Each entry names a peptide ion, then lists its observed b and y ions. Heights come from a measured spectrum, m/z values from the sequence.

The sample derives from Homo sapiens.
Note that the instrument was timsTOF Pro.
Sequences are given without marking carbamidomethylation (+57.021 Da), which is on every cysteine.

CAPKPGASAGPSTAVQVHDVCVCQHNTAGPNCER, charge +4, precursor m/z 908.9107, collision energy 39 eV
329.128	58	b3
449.216	54	b10(2+)
457.223	56	b4
554.276	27	b5
578.252	50	y10(2+)
591.782	23	b13(2+)
627.301	70	b14(2+)
675.288	9	y5
676.835	25	b15(2+)
682.334	56	b7
732.309	65	y6
740.864	12	b16(2+)
790.398	9	b17(2+)
803.346	23	y7
840.403	21	b9
858.928	46	b18(2+)
897.425	23	b10
901.380	40	y15(2+)
904.394	40	y8
916.441	47	b19(2+)
958.893	100	y16(2+)
1018.437	57	y9
1027.423	22	y17(2+)
1076.957	35	y18(2+)
1095.525	31	b22(2+)
1140.986	51	y19(2+)
1190.521	12	y20(2+)
1239.570	25	b24(2+)

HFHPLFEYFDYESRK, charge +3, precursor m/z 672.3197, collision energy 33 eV
285.135	50	b2
303.214	23	y2
316.669	54	b5(2+)
341.680	46	y5(2+)
390.203	33	b6(2+)
390.246	59	y3
399.193	66	y6(2+)
422.194	80	b3
454.724	24	b7(2+)
472.727	47	y7(2+)
519.289	100	y4
536.256	49	b8(2+)
554.259	37	y8(2+)
609.790	22	b9(2+)
618.780	49	y9(2+)
632.330	39	b5
667.304	54	b10(2+)
682.352	49	y5
748.835	32	b11(2+)
779.399	23	b6
797.379	63	y6
797.383	61	y12(2+)
865.912	9	y13(2+)
908.441	53	b7
939.446	19	y14(2+)
944.447	22	y7
1107.510	24	y8
1236.553	10	y9

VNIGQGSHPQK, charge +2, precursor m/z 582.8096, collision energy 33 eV
214.119	43	b2
275.171	16	y2
327.203	16	b3
372.224	72	y3
509.283	39	y4
512.283	6	b5
569.304	25	b6
596.315	13	y5
653.337	43	y6
656.336	6	b7
781.395	6	y7
838.417	24	y8
951.501	100	y9
1065.544	37	y10

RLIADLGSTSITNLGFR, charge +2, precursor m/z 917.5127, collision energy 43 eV
379.209	27	y3
454.314	20	b4
492.293	44	y4
569.341	100	b5
682.425	27	b6
707.383	45	y6
739.446	11	b7
826.478	38	b8
1014.558	31	b10
1265.685	23	y12

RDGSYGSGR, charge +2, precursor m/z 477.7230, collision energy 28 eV
232.140	9	y2
272.135	51	b2
329.157	9	b3
376.194	36	y4
416.189	57	b4
539.257	49	y5
579.252	19	b5
626.289	20	y6
636.274	52	b6
683.311	62	y7
723.306	39	b7
780.327	21	b8
798.338	100	y8

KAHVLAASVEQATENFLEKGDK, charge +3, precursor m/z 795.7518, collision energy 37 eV
262.140	53	y2
319.161	88	y3
337.198	77	b3
346.216	74	b7(2+)
389.732	13	b8(2+)
436.267	42	b4
447.256	48	y4
503.788	37	b10(2+)
540.272	43	y9(2+)
549.351	52	b5
567.817	31	b11(2+)
576.299	81	y5
590.796	100	y10(2+)
603.336	58	b12(2+)
620.388	83	b6
626.314	40	y11(2+)
653.859	14	b13(2+)
689.383	43	y6
690.344	33	y12(2+)
691.425	48	b7
718.381	25	b14(2+)
754.865	40	y13(2+)
778.457	46	b8
804.399	24	y14(2+)
836.451	55	y7
848.936	55	b16(2+)
877.525	42	b9
883.434	77	y16(2+)
918.952	42	y17(2+)
950.494	56	y8
970.000	29	b18(2+)
975.494	77	y18(2+)
1006.568	41	b10
1025.029	52	y19(2+)
1079.537	12	y9
1120.071	33	b21(2+)
1129.077	45	y21(2+)
1180.584	10	y10
1251.622	84	y11
1379.680	15	y12
1435.754	22	b14
1508.723	20	y13

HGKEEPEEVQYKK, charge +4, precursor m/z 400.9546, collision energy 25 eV
275.208	77	y2
291.138	100	b5(2+)
323.183	28	b3
339.664	56	b6(2+)
404.185	84	b7(2+)
438.271	12	y3
452.225	64	b4
468.707	16	b8(2+)
518.241	34	b9(2+)
566.330	11	y4
581.268	62	b5
582.270	39	b10(2+)
665.398	63	y5
794.441	23	y6
807.363	14	b7
923.483	43	y7

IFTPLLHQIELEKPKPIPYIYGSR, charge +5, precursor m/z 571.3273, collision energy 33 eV
261.160	21	b2
262.151	16	y2
319.172	70	y3
362.207	25	b3
428.222	23	y7(2+)
459.260	12	b4
482.236	100	y4
572.344	14	b5
595.320	56	y5
685.428	7	b6
709.911	17	y12(2+)
758.383	28	y6
774.433	21	y13(2+)
855.436	37	y7
894.525	14	b15(2+)
943.051	19	b16(2+)
952.038	13	y16(2+)
968.520	23	y8
1063.630	4	b9
1065.573	28	y9
1084.597	18	y18(2+)
1290.720	17	y11
1418.815	22	y12
1434.799	3	b12

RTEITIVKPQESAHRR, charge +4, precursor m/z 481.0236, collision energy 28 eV
258.156	23	b2
387.199	38	b3
490.755	100	y8(2+)
500.283	30	b4
554.802	68	y9(2+)
601.330	38	b5
604.336	78	y10(2+)
648.370	18	b11(2+)
660.878	58	y11(2+)
711.402	41	y12(2+)
714.414	46	b6
755.391	28	y6
813.483	19	b7
883.449	27	y7
941.578	9	b8
980.502	28	y8

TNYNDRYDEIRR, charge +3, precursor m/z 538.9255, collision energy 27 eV
216.098	40	b2
222.656	64	y3(2+)
287.177	100	y4(2+)
331.220	8	y2
344.690	26	y5(2+)
379.161	16	b3
426.222	22	y6(2+)
444.304	28	y3
493.204	27	b4
504.273	62	y7(2+)
561.786	28	y8(2+)
573.347	28	y4
608.231	15	b5
618.808	75	y9(2+)
688.374	20	y5
700.339	81	y10(2+)
720.829	45	b11(2+)
757.361	50	y11(2+)
764.332	33	b6
851.437	7	y6
927.396	12	b7
1042.422	49	b8
1171.465	14	b9